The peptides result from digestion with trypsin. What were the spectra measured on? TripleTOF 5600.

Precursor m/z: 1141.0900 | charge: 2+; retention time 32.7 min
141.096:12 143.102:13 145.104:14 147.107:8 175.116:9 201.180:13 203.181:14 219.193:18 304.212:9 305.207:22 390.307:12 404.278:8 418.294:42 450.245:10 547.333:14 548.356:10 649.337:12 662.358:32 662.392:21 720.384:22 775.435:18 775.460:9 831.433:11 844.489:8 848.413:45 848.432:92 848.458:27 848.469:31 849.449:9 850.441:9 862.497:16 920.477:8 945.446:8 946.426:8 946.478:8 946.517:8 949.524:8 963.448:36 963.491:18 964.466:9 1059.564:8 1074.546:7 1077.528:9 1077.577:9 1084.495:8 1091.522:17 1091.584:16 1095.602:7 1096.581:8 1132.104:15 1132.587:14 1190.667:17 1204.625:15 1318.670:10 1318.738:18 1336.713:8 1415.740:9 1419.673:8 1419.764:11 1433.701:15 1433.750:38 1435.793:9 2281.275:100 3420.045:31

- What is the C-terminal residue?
  Arginine, i.e. R.

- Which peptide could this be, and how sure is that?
  (itraq8)-IEDLSSQLQN(deam)QAAQQFR
Confidence: almost certain

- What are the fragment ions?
  * 175.12 = y1
* 390.31 = a1
* 418.29 = b1
* 450.25 = y3
* 547.33 = b2
* 649.34 = y5
* 662.36 = b3
* 720.38 = y6
* 775.46 = b4
* 848.43 = y7
* 862.50 = b5
* 946.43 = y8-NH3
* 949.52 = b6
* 963.45 = y8
* 1059.56 = b7-H2O
* 1077.58 = b7
* 1091.52 = y9
* 1132.10 = p-H2O(2+)
* 1132.59 = p-NH3(2+)
* 1190.67 = b8
* 1204.63 = y10
* 1318.74 = b9
* 1415.74 = b10-H2O
* 1419.67 = y12
* 1433.75 = b10

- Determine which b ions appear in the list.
  b1, b2, b3, b4, b5, b6, b7, b8, b9 and b10.

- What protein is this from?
  NAC-A/B domain-containing protein (Ahy_B10g103956, A0A444X4F5), residues 138 to 154 (shared; other genes: 1).

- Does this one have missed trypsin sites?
  None were missed.

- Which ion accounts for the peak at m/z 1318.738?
  Ion: b9. m/z: 1318.738. Corresponds to the first 9 residues (IEDLSSQLQ), charge 1+.